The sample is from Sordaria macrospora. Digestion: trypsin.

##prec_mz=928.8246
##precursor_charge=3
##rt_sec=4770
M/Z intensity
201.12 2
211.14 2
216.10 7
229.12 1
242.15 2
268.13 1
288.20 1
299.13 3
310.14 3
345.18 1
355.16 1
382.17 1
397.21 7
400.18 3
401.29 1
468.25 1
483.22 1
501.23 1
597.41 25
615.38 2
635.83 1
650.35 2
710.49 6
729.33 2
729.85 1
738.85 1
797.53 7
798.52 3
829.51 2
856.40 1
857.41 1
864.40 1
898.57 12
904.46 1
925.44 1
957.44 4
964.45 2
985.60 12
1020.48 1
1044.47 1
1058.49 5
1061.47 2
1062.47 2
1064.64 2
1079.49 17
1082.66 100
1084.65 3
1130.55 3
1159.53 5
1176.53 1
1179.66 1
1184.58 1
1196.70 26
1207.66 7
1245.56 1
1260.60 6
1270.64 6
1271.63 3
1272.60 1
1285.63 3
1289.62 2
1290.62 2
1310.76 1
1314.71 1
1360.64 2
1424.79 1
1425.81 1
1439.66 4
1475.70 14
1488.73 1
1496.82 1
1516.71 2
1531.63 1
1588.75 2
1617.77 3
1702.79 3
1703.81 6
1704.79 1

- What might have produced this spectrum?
  NTTTTTDKTDPLADLNPSTSLPVLIR, almost certain, 99%

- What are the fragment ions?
  y10 at 1082.66; y11 at 1196.70; y5 at 597.41; b10 at 1079.49; b14 at 1475.70; y8 at 898.57; y9 at 985.60; y7 at 797.53; b2 at 216.10; internal DPLA at 397.21; y6 at 710.49; b11-NH3 at 1159.53; b4-H2O at 400.18; b16 at 1702.79; b3-H2O at 299.13; b12-H2O at 1271.63; internal PL at 211.14; b10-NH3 at 1062.47; b9 at 964.45; b12 iso1 at 1290.62; b12 at 1289.62; y10-H2O at 1064.64; b13 at 1360.64; internal SL at 201.12; b15 at 1588.75; b14-H2O^2 at 729.33; b10-H2O at 1061.47; b14-NH3^2 at 729.85; y13 at 1424.79; internal DL at 229.12; b11 at 1176.53; b5-H2O at 501.23; y2 at 288.20; internal TDK at 345.18; y3 at 401.29; b12-NH3 at 1272.60; y11-NH3 at 1179.66